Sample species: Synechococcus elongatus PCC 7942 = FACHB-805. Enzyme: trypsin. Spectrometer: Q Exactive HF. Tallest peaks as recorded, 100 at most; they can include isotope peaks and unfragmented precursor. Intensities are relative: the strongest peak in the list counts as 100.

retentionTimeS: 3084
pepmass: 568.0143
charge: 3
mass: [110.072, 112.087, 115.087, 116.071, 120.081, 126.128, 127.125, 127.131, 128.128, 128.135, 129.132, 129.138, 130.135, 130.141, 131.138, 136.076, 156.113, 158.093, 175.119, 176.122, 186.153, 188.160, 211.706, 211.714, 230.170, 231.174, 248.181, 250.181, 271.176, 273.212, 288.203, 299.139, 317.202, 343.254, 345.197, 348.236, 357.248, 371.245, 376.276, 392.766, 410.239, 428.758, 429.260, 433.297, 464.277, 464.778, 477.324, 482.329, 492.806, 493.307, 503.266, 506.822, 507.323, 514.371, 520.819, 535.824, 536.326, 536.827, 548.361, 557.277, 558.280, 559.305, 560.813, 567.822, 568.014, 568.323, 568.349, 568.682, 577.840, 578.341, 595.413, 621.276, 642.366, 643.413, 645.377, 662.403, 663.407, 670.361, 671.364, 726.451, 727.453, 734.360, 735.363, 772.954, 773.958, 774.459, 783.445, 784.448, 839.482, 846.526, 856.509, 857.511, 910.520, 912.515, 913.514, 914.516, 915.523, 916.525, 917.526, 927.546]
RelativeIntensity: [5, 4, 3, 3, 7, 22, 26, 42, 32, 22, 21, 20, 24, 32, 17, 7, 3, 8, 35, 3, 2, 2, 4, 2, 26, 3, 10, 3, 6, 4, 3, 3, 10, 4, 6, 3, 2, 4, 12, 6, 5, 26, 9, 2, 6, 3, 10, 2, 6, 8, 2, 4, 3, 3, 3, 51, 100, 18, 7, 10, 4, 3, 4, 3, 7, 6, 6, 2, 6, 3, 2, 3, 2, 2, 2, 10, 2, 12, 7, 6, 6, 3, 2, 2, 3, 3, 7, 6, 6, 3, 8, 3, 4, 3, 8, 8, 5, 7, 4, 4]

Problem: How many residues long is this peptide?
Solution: Residue count: 11.

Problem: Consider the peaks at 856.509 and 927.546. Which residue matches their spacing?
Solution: The step is 71.037; alanine (A) has residue mass 71.037 and matches it.

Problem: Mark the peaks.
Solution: reporter ion (127.131), reporter ion (128.128), reporter ion (130.141), cleaved tag (230.170), reporter ion (127.125), b5++ (428.758), reporter ion (130.135), reporter ion (126.128), reporter ion (128.135), reporter ion (129.132), reporter ion (129.138), reporter ion (131.138), y1+ (376.276), y2+ (477.324), y4+ (662.403), b5++ M+1 (429.260), b5+ (856.509), y3+ (548.361), p+++ (568.014), p+++ M+1 (568.349), b8++ (577.840), b6++ (464.277), b5-NH3+ (839.482), b4++ (371.245), b6+ (927.546), imm. R-NH3 (112.087), b6-NH3+ (910.520), b1+ (343.254), b8++ M+1 (578.341), b5+ M+1 (857.511), y6+ (846.526), b6++ M+1 (464.778), cleaved tag M+1 (231.174), b7++ (520.819), b2++ (250.181), y4+ M+1 (663.407), b3-NH3+ (595.413), p+++ M+2 (568.682), y4-NH3+ (645.377), b2-NH3+ (482.329)

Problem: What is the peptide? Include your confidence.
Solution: [+229.1629]-LRLEDAINATK[+229.1629]
Est. probability: 0.99
Other candidates: -
Likely co-fragmented peptide: [+229.1629]-DM[+15.9949]EIILR (2+), giving y1+ (175.119), y2+ (288.203), y4+ (514.371), b3+ (621.276), y5+ (643.413), b4+ (734.360)